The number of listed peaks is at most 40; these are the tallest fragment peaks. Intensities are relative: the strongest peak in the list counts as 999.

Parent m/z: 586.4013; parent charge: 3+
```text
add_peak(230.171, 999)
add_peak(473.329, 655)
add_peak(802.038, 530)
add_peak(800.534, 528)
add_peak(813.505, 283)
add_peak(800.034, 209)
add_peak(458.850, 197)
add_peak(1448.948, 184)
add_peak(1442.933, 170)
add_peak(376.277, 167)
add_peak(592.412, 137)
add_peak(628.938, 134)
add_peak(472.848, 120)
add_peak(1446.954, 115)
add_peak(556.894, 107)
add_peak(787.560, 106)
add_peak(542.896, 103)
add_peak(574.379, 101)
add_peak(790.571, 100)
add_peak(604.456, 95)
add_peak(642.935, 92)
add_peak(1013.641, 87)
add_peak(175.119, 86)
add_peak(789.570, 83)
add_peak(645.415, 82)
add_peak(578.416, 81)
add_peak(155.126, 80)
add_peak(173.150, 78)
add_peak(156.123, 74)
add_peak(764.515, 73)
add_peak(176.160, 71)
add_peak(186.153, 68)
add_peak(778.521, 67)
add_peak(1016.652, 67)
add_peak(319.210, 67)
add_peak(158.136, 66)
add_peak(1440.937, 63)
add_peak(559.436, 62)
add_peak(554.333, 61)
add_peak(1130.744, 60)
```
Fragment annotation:
  376.28 y1
  473.33 y2
  574.38 y3
  645.42 y4
  813.51 y6
  472.85 b2^2
  556.89 b4^2
  592.41 b5^2
  642.94 b6^2
  559.44 a1
  230.17 tag ion
Call: (tmt)-K(tmt)K(tmt)PAATPK(tmt)
Estimated confidence: 0.99
Precursor mass error: +4.2 ppm
Intensity explained: 43%
Bond coverage: 5 of 7
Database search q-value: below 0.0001
Measured neutral mass: 1756.182 Da
Residues whose order the peaks leave open: K1-K2, P3-A4

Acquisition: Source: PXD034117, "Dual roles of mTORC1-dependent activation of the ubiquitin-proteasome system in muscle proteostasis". This one is from Mus musculus. Recorded for this sample: material: skeletal muscle. The peptides result from digestion with trypsin. The data come from Q Exactive HF.